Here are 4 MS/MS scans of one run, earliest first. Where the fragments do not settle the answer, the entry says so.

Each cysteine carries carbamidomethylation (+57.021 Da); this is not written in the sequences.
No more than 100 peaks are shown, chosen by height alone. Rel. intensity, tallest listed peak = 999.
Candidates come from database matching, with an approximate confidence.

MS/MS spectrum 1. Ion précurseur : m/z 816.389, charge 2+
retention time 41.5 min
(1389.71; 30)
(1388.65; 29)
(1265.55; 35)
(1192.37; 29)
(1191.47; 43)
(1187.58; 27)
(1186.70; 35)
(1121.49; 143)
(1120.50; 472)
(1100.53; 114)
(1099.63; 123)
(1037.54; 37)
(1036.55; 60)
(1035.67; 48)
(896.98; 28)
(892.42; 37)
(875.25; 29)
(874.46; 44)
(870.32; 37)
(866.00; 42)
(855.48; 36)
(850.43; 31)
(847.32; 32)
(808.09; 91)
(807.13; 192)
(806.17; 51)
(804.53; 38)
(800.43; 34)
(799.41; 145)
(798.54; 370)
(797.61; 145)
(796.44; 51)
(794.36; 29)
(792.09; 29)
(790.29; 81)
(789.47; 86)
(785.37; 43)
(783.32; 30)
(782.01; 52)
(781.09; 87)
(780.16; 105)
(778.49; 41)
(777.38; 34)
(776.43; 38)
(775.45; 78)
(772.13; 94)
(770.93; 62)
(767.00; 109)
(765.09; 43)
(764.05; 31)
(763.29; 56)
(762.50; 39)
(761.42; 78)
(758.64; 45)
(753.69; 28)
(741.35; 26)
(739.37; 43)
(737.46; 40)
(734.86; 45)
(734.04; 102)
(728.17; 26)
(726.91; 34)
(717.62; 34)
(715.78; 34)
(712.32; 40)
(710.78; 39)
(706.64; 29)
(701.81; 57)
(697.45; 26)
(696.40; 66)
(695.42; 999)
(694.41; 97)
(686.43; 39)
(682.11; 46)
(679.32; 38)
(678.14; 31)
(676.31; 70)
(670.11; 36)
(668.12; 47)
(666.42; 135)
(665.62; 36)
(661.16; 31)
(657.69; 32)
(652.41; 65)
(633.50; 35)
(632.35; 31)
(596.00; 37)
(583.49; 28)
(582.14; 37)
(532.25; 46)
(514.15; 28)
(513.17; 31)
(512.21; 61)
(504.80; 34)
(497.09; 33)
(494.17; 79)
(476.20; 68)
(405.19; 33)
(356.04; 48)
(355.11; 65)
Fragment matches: b6 at 532.25 | y5 at 632.35 | y13++ at 694.41 | b8-H2O at 739.37 | y6 at 761.42 | y6 isotope at 762.50 | prec-H2O++ at 807.13 | b9 at 870.32 | y7 at 874.46 | y9 at 1099.63 | y10 at 1186.70 | y10 isotope at 1187.58
Assignment: DQGGSSPQLEQDITR as its M+1 isotope (fair)

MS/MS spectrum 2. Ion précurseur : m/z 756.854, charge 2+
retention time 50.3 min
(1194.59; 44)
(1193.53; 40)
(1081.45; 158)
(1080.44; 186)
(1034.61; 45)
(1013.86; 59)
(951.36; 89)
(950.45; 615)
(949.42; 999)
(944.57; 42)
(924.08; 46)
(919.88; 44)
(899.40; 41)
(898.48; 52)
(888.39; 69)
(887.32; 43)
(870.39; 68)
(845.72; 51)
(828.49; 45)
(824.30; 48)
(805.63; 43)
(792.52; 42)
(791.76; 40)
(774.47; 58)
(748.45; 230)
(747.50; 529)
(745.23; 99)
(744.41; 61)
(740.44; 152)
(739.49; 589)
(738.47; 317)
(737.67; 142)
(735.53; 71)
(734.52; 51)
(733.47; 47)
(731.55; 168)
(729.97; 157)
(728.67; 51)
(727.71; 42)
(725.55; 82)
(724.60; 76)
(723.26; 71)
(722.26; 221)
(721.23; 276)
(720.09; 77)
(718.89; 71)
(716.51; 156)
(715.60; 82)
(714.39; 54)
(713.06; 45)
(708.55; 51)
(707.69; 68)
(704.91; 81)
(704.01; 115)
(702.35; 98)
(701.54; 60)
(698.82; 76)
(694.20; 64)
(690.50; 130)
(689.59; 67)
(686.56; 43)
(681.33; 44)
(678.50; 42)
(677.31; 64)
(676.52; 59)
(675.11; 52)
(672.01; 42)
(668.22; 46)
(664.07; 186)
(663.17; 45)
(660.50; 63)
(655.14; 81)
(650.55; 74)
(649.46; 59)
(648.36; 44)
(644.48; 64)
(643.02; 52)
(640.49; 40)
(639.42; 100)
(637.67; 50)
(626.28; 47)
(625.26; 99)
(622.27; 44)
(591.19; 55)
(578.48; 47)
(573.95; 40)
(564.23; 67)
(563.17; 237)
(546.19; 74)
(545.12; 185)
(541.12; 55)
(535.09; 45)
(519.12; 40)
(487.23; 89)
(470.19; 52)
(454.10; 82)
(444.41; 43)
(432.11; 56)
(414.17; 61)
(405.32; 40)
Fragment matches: b4-H2O at 414.17 | b4 at 432.11 | b5-H2O at 545.12 | b5-H2O isotope at 546.19 | b5 at 563.17 | b5 isotope at 564.23 | y6 at 625.26 | y6 isotope at 626.28 | y7 at 738.47 | prec-H2O++ at 747.50 | b8-NH3 at 870.39 | b8 at 887.32 | y9 at 949.42 | y9 isotope at 950.45 | y10 at 1080.44 | y10 isotope at 1081.45 | y11 at 1193.53
Assignment: GCTLMPNIGYGSNK as its M+1 isotope (firm)
Modified residues: only the fixed ones | Elemental formula: C63H102N18O21S2 | Monoisotopic mass: 1510.6908 Da | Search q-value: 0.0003

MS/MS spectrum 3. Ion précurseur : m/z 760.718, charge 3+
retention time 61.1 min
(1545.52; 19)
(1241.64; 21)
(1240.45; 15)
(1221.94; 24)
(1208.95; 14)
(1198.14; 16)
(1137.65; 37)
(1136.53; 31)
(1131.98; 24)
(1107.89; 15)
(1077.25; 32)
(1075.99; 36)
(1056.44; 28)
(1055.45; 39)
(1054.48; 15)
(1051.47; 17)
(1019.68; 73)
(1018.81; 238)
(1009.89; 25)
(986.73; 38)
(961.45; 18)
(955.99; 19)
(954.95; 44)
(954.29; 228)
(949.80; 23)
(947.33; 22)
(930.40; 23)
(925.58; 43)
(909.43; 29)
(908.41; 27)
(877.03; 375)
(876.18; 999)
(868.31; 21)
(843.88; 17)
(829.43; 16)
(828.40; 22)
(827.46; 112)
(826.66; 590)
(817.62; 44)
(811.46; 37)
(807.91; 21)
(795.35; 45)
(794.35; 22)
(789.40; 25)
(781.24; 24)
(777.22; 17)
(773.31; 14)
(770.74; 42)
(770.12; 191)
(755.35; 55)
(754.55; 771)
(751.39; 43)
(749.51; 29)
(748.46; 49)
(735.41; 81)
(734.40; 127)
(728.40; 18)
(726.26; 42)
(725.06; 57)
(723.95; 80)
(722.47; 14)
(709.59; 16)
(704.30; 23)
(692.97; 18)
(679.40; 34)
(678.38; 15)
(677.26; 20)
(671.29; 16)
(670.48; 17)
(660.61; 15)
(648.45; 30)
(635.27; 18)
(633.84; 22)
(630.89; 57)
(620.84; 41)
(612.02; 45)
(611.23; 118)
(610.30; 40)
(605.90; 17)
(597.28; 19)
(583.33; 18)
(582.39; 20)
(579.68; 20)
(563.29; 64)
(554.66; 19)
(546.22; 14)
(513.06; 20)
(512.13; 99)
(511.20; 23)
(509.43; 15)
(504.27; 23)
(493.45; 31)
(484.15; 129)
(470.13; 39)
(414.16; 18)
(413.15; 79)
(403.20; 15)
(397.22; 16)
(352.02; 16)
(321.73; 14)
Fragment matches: b4-NH3 at 413.15 | b4-NH3 isotope at 414.16 | y13-H2O+++ at 484.15 | b5-NH3 at 512.13 | b5-NH3 isotope at 513.06 | y10++ at 563.29 | b6-H2O at 610.30 | b6-NH3 at 611.23 | y11++ at 620.84 | y6 at 648.45 | y13++ at 734.40 | prec-H2O+++ at 754.55 | y14++ at 770.12 | b8-NH3 at 795.35 | y7 at 811.46 | y15++ at 826.66 | y16++ at 876.18 | b9-H2O at 908.41 | b9-NH3 at 909.43 | y17++ at 925.58 | y18++ at 954.29 | y19++ at 1018.81 | y20++ at 1075.99 | b11-H2O at 1136.53
Assignment: QDEGVVIANLDADKYTSLAEK as its M+1 isotope (firm)
Modified residues: none | Elemental formula: C98H159N25O37 | Monoisotopic mass: 2278.1329 Da | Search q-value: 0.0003

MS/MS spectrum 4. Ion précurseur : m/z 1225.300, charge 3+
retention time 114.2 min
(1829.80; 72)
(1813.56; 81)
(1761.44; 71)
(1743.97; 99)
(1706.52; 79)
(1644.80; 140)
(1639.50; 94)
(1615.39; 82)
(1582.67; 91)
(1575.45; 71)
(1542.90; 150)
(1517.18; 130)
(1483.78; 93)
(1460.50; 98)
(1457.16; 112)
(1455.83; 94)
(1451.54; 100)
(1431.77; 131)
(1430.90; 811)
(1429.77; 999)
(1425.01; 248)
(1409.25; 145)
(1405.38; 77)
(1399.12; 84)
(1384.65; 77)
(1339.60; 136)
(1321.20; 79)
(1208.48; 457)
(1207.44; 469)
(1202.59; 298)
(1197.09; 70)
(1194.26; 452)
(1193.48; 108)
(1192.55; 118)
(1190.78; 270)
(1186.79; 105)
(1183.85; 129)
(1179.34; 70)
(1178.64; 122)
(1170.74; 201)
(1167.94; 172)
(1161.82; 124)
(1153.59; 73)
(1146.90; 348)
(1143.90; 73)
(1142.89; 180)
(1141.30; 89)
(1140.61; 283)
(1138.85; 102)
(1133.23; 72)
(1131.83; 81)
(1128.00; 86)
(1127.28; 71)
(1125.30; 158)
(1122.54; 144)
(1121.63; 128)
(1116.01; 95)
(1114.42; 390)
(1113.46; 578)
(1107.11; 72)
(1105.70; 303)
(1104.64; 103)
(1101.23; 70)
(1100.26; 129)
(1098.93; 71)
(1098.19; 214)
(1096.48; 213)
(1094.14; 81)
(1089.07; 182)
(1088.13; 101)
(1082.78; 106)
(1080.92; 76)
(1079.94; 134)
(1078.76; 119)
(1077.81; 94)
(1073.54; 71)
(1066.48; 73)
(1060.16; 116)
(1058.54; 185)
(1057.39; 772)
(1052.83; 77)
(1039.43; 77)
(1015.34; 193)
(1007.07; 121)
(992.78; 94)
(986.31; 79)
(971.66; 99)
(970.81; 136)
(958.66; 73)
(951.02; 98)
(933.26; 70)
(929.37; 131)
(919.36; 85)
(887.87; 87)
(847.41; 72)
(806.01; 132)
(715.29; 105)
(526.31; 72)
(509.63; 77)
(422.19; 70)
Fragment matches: y9 at 958.66 | y18++ at 986.31 | b20-H2O++ at 1057.39 | b10 at 1104.64 | y10 at 1105.70 | b21-H2O++ at 1113.46 | b21++ at 1122.54 | y22++ at 1178.64 | y11-NH3 at 1202.59 | y13 at 1429.77 | y13 isotope at 1430.90 | y27++ at 1457.16 | y14 at 1542.90
Assignment: ESSQLSEIDDNVASQVLDVTIPLNFLVTEAGQLK as its M+1 isotope (good)
Modified residues: none | Elemental formula: C160H262N40O58 | Monoisotopic mass: 3671.8782 Da | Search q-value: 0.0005

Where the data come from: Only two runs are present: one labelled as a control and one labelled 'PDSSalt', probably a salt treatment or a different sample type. The protease here was trypsin. Fragmented using CID. Low-resolution MS/MS; allow 0.5 m/z on fragment masses.